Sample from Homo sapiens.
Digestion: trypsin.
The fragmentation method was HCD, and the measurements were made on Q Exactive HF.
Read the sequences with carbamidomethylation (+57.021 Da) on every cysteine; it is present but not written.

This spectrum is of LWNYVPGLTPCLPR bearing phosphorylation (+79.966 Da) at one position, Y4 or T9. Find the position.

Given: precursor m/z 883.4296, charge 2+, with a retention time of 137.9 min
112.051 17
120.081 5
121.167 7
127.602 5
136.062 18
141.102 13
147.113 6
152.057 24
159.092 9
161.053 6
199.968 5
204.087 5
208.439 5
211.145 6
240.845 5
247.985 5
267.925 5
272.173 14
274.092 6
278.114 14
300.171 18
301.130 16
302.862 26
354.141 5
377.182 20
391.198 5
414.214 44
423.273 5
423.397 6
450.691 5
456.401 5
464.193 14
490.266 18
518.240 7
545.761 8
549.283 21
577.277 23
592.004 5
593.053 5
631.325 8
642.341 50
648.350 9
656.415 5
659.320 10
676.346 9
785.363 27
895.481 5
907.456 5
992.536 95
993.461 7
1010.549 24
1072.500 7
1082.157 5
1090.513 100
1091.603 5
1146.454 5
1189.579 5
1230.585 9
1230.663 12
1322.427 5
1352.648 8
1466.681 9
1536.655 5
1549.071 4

Answer: T9 (LWNYVPGLT(+79.97)PCLPR). It is T9, and not Y4, that fits b4 at 577.277, b5 at 676.346 and y9 at 1090.513.

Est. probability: 99%
Labelled peaks: 159.092 (Imm-W); 211.145 (int LP); 272.173 (y2); 278.114 (int NY); 300.171 (b2); 301.130 (int WN); 377.182 (int NYV); 414.214 (b3); 464.193 (int WNY); 545.761 (y9^2+); 549.283 (a4); 577.277 (b4); 642.341 (y5); 648.350 (a5); 659.320 (b5-NH3); 676.346 (b5); 895.481 (y8-H3PO4); 992.536 (y9-H3PO4); 993.461 (y8); 1072.500 (y9-H2O); 1090.513 (y9); 1091.603 (y10-H3PO4); 1189.579 (y10); 1352.648 (y11); 1466.681 (y12)